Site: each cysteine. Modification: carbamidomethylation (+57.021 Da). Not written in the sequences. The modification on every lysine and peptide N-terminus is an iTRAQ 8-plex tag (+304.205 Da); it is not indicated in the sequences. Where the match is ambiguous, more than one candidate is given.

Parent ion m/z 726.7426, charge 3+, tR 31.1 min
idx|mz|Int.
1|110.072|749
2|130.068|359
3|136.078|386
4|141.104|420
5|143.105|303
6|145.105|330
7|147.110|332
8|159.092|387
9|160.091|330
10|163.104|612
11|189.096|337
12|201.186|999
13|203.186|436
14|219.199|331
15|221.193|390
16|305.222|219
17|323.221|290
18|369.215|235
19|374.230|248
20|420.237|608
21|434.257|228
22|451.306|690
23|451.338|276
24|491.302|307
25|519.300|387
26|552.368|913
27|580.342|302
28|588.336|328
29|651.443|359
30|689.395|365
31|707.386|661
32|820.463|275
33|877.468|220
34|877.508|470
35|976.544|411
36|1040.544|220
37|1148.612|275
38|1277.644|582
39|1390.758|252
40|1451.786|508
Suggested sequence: DVSTIGVWDLHVTK, firm, 99%
Formula: C85[13C]14H160N24[15N]2O28
Calculated monoisotopic mass: 2177.2306 Da
Bonds covered: 10 of 13
Fragment matches: 552.368 (y2+) | 651.443 (y3+) | 420.237 (b1+) | 519.300 (b2+) | 707.386 (b4+) | 820.463 (b5+) | 877.508 (b6+) | 976.544 (b7+) | 1277.644 (b9+) | 1390.758 (b10+) | 588.336 (b3-H2O+) | 110.072 (imm H) | 159.092 (imm W)

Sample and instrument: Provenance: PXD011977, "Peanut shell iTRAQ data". organism=Arachis hypogaea. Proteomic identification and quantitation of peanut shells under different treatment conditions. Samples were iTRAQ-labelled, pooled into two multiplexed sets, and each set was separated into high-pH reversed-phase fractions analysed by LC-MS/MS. Experimental condition: run type: fraction series; material: shell; extract: high-pH reversed-phase peptide fraction; itraq channels: mixed treatment conditions. Cleaved with trypsin. Run on TripleTOF 5600.